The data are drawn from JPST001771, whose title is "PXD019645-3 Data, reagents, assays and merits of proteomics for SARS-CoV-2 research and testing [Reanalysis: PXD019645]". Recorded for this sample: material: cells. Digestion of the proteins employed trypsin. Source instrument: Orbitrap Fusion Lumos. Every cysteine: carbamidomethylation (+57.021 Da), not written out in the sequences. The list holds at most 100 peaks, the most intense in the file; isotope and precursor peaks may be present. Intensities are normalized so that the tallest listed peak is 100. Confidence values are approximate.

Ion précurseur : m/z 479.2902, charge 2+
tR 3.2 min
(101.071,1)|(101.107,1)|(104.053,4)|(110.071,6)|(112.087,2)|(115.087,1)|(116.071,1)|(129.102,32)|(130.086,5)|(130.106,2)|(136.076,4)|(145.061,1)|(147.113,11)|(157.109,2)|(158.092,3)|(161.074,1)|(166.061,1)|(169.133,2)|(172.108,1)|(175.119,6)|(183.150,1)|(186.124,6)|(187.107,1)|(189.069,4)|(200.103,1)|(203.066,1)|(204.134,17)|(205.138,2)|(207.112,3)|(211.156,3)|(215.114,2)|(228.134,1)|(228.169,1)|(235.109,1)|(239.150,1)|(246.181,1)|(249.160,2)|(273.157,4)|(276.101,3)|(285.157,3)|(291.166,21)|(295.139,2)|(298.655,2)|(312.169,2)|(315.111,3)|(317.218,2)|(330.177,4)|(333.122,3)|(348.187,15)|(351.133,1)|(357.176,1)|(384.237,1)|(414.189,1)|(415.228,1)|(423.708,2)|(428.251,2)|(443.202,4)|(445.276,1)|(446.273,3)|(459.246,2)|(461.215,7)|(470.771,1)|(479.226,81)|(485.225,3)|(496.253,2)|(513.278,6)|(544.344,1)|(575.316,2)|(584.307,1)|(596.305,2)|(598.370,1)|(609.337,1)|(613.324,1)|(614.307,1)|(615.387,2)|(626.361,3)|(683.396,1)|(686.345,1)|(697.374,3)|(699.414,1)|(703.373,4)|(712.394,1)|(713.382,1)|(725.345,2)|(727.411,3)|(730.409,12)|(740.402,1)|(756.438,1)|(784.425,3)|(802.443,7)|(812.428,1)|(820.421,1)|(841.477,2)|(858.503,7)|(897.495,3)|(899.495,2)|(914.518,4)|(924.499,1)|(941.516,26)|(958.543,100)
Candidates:
#1 VKDAVQAVK, high
PTMs: none; Precursor error: +0.4 ppm; Share of listed intensity explained: 19%; Backbone bonds with an ion: 8 of 8; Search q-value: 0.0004; Order not shown by the fragments: none
What each peak is: 147.113 [y1], 246.181 [y2], 317.218 [y3], 445.276 [y4], 544.344 [y5], 615.387 [y6], 730.409 [y7], 858.503 [y8], 228.169 [b2], 712.394 [b7], 129.102 [y1-H2O], 130.086 [y1-NH3], 428.251 [y4-NH3], 713.382 [y7-NH3], 841.477 [y8-NH3], 348.187 [b7-NH3²⁺], 470.771 [prec-NH3²⁺], 101.071 [Q immonium], 101.107 [K immonium], 130.106 [y1-H2O isotope]